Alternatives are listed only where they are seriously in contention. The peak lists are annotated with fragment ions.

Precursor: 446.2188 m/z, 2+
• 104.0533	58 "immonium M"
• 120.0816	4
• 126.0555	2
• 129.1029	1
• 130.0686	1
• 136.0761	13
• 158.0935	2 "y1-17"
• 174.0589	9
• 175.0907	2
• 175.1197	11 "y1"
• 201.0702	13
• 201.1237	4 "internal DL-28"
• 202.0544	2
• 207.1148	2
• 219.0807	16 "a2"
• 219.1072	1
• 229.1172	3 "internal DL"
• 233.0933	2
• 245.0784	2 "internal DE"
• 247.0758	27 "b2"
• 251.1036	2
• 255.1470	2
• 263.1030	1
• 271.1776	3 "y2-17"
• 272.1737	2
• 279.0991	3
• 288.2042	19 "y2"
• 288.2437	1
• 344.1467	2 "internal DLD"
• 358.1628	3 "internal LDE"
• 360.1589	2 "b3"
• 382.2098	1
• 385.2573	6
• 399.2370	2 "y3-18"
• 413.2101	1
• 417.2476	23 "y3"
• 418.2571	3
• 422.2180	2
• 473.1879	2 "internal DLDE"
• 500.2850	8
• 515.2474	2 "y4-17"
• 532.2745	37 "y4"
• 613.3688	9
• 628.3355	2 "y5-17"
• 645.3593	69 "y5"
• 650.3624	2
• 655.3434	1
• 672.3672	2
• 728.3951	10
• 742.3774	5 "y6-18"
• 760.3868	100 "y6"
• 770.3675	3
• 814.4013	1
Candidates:
1) MDLDELR, secure
Error: +7.0 ppm; Intensity explained: 77%; Backbone bonds with an ion: 6 of 6; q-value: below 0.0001; Protein: Cysteine desulfurase (DVU_0664, Q72EB4); Species: Nitratidesulfovibrio vulgaris

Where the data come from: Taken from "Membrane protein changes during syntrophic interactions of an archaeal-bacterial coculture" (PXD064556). Organisms in this study: Nitratidesulfovibrio vulgaris str. Hildenborough and Methanococcus maripaludis S2. Sample conditions: material: whole cells; medium: CCMA medium, anaerobic, 37 °C; time: stationary phase. Digestion enzyme: trypsin. The mass spectrometer used was Orbitrap Exploris 480, with HCD as the fragmentation method.